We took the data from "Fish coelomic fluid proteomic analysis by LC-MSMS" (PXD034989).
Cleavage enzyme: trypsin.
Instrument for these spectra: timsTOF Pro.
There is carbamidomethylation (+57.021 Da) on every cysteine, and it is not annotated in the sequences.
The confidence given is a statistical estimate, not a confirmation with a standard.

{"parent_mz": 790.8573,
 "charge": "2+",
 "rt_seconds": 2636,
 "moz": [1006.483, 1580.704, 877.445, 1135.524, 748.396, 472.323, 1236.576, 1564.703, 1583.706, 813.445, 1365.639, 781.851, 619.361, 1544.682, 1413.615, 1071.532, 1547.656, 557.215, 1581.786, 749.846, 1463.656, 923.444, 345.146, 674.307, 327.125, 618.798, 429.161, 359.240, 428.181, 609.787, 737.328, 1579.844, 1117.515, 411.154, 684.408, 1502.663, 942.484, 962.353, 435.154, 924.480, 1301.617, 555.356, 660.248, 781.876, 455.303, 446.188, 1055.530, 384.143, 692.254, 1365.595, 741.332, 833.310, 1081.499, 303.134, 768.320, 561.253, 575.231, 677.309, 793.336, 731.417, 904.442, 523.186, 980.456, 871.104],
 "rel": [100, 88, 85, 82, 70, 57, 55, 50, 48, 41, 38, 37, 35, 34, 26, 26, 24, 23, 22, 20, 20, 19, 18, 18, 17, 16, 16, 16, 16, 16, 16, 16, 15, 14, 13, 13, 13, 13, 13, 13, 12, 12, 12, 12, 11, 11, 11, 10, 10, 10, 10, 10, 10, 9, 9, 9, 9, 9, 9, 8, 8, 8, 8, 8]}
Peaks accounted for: y3 = 359.24 | y4 = 472.32 | y5 = 619.36 | y6 = 748.40 | y7 = 877.45 | y8 = 1006.48 | y9 = 1135.52 | y10 = 1236.58 | y10(2+) = 618.80 | y11 = 1365.64 | b3 = 345.15 | b4 = 446.19 | b5 = 575.23 | b7 = 833.31 | b8 = 962.35 | y4-NH3 = 455.30 | y6-CH4SO = 684.41 | y7-CH4SO = 813.45 | y8-CH4SO = 942.48 | y9-CH4SO = 1071.53 | y9-H2O = 1117.52 | y10-H2O(2+) = 609.79 | y11-CH4SO = 1301.62 | y11-H2O(2+) = 674.31 | b3-H2O = 327.13 | b4-H2O = 428.18 | b4-NH3 = 429.16 | b5-H2O = 557.22 | parent-H2O(2+) = 781.85 | parent = 1580.70
Candidate peptides:
* NTETEEEEM[+15.9949]LLAR | 0.50
* NTETEEEEM[+15.9949]ILAR | 0.50
Leucine and isoleucine cannot be told apart here.